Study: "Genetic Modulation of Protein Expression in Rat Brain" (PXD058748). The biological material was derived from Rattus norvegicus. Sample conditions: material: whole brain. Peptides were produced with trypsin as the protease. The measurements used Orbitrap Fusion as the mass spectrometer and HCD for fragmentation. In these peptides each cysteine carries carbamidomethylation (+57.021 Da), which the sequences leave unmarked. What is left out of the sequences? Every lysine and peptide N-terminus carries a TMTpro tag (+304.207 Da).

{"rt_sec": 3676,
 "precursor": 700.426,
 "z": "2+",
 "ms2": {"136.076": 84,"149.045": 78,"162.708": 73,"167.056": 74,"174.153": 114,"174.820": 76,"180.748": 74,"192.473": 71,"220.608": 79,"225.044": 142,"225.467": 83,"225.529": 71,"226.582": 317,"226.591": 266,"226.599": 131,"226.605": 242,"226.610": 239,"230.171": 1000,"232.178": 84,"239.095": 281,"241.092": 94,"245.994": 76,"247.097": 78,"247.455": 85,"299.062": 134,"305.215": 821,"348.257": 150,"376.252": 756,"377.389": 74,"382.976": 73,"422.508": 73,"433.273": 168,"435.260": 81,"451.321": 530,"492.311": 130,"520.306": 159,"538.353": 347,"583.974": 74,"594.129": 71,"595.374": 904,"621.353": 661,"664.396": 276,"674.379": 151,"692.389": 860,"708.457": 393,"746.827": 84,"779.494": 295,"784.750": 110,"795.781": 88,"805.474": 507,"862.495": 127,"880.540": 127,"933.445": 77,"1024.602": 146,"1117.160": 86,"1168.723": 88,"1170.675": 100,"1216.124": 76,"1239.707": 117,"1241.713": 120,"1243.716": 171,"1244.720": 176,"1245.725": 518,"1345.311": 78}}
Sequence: AGSTALGSK
Estimated confidence: 0.99
Modifications: only the fixed ones | Chemical formula: C48[13C]14H108N12[15N]4O19 | Calculated mass: 1398.8328 Da | Share of listed intensity explained: 54% | Bonds covered: 8 of 8 | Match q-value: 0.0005 | Protein match: Microtubule-associated protein 1A (Map1a, P34926) | Taxon: Rattus norvegicus | Neutral mass: 1398.837 Da | Order taken from the database: none
Annotation: 451.321 (y1), 538.353 (y2), 595.374 (y3), 708.457 (y4), 779.494 (y5), 880.540 (y6), 1024.602 (y8), 376.252 (b1), 433.273 (b2), 520.306 (b3), 621.353 (b4), 692.389 (b5), 805.474 (b6), 862.495 (b7), 674.379 (b5-H2O), 348.257 (a1), 492.311 (a3), 664.396 (a5), 305.215 (intact tag)